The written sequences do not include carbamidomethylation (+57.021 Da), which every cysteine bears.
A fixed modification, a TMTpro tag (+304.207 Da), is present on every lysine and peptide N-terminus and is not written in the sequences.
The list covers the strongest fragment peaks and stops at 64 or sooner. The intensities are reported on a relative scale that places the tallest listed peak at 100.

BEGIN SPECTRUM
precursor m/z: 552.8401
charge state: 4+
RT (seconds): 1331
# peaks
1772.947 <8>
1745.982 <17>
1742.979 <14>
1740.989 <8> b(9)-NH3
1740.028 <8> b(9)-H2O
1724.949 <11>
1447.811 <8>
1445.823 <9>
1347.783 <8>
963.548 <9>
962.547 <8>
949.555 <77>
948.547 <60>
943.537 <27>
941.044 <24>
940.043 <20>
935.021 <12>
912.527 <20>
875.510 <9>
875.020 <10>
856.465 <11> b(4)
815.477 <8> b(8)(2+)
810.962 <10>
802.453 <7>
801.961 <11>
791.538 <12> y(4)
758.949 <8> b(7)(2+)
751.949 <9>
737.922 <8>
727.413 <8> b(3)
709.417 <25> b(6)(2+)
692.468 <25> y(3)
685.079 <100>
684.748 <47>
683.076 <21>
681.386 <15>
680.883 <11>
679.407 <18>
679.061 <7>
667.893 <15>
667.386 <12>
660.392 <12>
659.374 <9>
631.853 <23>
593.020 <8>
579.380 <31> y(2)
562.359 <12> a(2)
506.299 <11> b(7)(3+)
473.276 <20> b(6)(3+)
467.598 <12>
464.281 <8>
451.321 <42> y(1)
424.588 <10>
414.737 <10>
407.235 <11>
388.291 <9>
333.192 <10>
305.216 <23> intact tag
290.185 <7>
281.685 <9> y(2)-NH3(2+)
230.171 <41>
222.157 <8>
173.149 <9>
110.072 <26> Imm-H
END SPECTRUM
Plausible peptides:
* REHEKEVLQK | 0.99
Molecular formula: C79[13C]21H169N21[15N]6O27
Calculated monoisotopic mass: 2207.3208 Da
Mass error: +4.8 ppm
Protein match: Stathmin (Stmn1, P54227)
Taxon: Mus musculus
Observed mass: 2207.331 Da

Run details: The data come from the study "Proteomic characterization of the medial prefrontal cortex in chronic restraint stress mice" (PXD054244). In terms of species, the sample is from Mus musculus. Sample details: material: medial prefrontal cortex. Protein digestion was performed with trypsin. MS used: Orbitrap Fusion Lumos.